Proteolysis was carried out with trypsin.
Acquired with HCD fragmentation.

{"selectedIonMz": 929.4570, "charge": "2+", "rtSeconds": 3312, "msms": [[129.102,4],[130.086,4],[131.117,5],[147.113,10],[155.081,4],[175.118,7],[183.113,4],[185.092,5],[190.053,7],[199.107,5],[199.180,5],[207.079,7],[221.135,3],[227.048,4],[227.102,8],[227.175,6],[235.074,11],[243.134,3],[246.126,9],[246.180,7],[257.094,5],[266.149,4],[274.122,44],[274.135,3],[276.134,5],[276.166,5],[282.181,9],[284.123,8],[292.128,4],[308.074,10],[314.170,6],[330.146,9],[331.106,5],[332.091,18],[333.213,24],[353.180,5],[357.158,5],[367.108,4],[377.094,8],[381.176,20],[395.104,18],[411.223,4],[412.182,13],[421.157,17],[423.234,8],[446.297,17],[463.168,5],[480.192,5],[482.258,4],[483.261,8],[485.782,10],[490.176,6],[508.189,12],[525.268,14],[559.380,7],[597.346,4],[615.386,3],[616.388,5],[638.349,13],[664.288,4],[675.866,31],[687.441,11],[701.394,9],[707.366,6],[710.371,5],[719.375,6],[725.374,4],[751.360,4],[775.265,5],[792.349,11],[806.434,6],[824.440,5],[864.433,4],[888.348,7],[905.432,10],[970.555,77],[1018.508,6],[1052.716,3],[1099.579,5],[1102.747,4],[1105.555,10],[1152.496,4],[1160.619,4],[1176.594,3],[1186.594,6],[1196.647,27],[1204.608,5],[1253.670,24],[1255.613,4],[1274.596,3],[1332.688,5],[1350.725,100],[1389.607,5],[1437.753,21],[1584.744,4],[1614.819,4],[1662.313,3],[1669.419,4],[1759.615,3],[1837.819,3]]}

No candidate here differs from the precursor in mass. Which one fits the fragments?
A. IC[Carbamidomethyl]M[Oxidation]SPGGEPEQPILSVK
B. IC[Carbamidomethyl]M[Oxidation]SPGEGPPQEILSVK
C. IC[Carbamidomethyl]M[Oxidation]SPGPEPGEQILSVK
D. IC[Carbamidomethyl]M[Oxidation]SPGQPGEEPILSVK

Choice C, IC[Carbamidomethyl]M[Oxidation]SPGPEPGEQILSVK. Tally of matched b and y ions: 14 for A, 14 for B, 18 for C and 14 for D.

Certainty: 99%
Peak identities: 129.102 [y1-H2O], 130.086 [y1-NH3], 147.113 [y1], 155.081 [int PG], 185.092 [int SP], 199.107 [int PE-CO], 199.180 [int IL-CO], 207.079 [int M[Oxidation]S-CO], 227.102 [int PE], 227.175 [int IL], 235.074 [int M[Oxidation]S], 246.126 [a2], 246.180 [y2], 274.122 [b2], 284.123 [int GPE], 308.074 [int C[Carbamidomethyl]M[Oxidation]], 333.213 [y3], 357.158 [b3-CH4SO], 377.094 [int C[Carbamidomethyl]M[Oxidation]S-H2O], 381.176 [int PGPE], 395.104 [int C[Carbamidomethyl]M[Oxidation]S], 412.182 [int PGEQ], 421.157 [b3], 446.297 [y4], 480.192 [a4], 485.782 [y9++], 490.176 [b4-H2O], 508.189 [b4], 525.268 [int PGEQI], 559.380 [y5], 638.349 [int PGEQIL], 675.866 [y13++], 687.441 [y6], 710.371 [y14-H2O++], 719.375 [y14++], 888.348 [b8], 970.555 [y9], 1196.647 [y11], 1253.670 [y12], 1350.725 [y13], 1437.753 [y14]